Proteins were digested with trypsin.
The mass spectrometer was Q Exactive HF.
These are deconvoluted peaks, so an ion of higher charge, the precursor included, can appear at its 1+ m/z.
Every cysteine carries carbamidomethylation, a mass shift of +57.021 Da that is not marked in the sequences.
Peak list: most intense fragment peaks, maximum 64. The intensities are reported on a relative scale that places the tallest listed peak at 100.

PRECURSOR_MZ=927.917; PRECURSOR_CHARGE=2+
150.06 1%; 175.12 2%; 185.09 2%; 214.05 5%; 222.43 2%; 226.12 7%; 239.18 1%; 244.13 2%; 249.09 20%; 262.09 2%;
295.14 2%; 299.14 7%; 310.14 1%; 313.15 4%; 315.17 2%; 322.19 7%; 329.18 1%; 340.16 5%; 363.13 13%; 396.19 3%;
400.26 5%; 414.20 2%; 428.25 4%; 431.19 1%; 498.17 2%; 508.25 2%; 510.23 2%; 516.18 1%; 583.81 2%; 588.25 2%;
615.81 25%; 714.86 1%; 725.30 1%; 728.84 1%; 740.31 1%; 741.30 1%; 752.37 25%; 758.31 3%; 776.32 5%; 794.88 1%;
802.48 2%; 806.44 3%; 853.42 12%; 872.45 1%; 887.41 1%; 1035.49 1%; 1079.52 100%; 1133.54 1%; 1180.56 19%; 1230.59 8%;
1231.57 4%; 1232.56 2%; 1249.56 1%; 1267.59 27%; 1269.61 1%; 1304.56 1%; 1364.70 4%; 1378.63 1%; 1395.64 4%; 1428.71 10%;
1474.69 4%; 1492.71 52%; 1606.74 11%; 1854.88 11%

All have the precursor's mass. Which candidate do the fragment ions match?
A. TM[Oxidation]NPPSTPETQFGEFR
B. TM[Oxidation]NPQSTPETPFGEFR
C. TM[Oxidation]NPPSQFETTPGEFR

Choose B, TM[Oxidation]NPQSTPETPFGEFR. Number of matched b and y ions: 8 for A, 15 for B and 8 for C.

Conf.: confident, 99%
Annotated peaks: 1079.52 = y(9); 1492.71 = y(13); 1267.59 = y(11); 752.37 = y(6); 249.09 = b(2); 1180.56 = y(10); 363.13 = b(3); 853.42 = y(7); 1606.74 = y(14); 322.19 = y(2); 299.14 = b(3)-CH4SO; 226.12 = internal PQ; 340.16 = internal NPQ; 776.32 = b(7); 1474.69 = y(13)-H2O; 1395.64 = y(12); 313.15 = internal PQS; 396.19 = b(4)-CH4SO; 758.31 = b(7)-H2O; 588.25 = b(5); 185.09 = b(2)-CH4SO; 508.25 = y(4); 175.12 = y(1); 295.14 = internal PQS-H2O; 414.20 = internal PQST; 262.09 = internal M[Oxidation]N; 1378.63 = y(12)-NH3; 431.19 = internal PFGE; 794.88 = y(14)-H2O++